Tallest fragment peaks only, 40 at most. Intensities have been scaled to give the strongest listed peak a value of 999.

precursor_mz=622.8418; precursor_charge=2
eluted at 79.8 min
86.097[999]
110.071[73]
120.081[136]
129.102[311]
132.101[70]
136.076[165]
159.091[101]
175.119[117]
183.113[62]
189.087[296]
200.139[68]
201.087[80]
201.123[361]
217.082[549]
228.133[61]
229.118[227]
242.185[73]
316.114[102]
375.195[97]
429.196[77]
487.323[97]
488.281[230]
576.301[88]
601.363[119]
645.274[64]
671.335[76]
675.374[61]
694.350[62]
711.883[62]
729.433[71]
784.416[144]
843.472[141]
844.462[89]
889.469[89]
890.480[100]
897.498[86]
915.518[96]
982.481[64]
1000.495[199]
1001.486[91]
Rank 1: SEIDAELKNIL (confidence 99%)
Modifications: none
Chemical formula: C54H93N13O20
Calculated monoisotopic mass: 1243.6660 Da
Precursor error: +2.5 ppm
Matched intensity: 59%
Backbone bonds with an ion: 6 of 10
Peptide ends: one end was not made by the enzyme
Peak annotations:
86.097[999] immonium L/I
110.071[73] ?
120.081[136] ?
129.102[311] ?
132.101[70] y1
136.076[165] ?
159.091[101] ?
175.119[117] ?
183.113[62] ?
189.087[296] a2
200.139[68] NI-CO internal
201.087[80] AE internal
201.123[361] ID-CO internal
217.082[549] b2
228.133[61] NI internal
229.118[227] ID internal
242.185[73] LK internal
316.114[102] DAE internal
375.195[97] ?
429.196[77] EIDA internal
487.323[97] y4
488.281[230] ?
576.301[88] ?
601.363[119] ?
645.274[64] b6
671.335[76] ?
675.374[61] ?
694.350[62] ?
711.883[62] ?
729.433[71] ?
784.416[144] ?
843.472[141] ?
844.462[89] ?
889.469[89] ?
890.480[100] ?
897.498[86] y8-H2O
915.518[96] y8
982.481[64] b9-H2O
1000.495[199] b9
1001.486[91] ?

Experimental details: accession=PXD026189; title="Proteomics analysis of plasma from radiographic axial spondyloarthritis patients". The sample under study is from Homo sapiens. Experimental condition: material: depleted plasma; treatment: adalimumab; clinical group: axial spondyloarthritis, non-responder. The proteins were cleaved with trypsin. The mass spectrometer was Q Exactive HF.